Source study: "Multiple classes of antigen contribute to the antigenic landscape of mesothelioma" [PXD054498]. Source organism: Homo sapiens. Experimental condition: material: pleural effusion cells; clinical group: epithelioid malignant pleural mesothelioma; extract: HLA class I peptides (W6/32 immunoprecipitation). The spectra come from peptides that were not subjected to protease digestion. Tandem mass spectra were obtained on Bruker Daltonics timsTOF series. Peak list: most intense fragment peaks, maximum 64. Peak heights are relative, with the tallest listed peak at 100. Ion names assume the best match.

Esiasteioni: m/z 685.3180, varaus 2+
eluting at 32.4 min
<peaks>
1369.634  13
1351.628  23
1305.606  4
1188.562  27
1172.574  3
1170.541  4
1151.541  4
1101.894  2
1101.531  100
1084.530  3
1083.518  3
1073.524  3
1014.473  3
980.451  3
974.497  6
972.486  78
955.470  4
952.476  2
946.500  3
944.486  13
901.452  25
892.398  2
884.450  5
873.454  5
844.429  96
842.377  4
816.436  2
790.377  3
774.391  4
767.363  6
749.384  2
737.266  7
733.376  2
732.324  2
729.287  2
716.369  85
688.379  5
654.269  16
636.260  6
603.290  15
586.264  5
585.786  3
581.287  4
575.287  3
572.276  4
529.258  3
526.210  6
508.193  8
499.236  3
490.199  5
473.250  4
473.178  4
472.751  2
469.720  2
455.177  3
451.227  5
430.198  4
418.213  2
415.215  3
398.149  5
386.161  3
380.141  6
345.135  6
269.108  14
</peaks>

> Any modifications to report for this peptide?
None to report.

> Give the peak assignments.
269.108 (y2 +SY), 398.149 (y3 +E), 526.210 (y5 +GA), 654.269 (y6 +Q), 767.363 (y7 +I), 1151.541 (y10 +RDL), 490.199 (b4), 603.290 (b5 +L), 716.369 (b6 +I), 844.429 (b7 +Q), 901.452 (b8 +G), 451.227 (b8^2), 972.486 (b9 +A), 1101.531 (b10 +E), 1188.562 (b11 +S), 380.141 (y3-H2O), 508.193 (y5-H2O), 636.260 (y6-H2O), 473.178 (b4-NH3), 586.264 (b5-NH3), 955.470 (b9-NH3), 1083.518 (b10-H2O), 1170.541 (b11-H2O), 585.786 (b11-H2O^2), 575.287 (a5), 688.379 (a6), 816.436 (a7), 873.454 (a8), 944.486 (a9), 1073.524 (a10), 1369.634 (precursor), 345.135 (int(GAES)), 386.161 (int(QGAE)), 1084.530 (b10-H2O iso1)

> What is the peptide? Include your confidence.
SMRDLIQGAESY - 0.99

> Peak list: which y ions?
y2, y3, y5, y6, y7 and y10.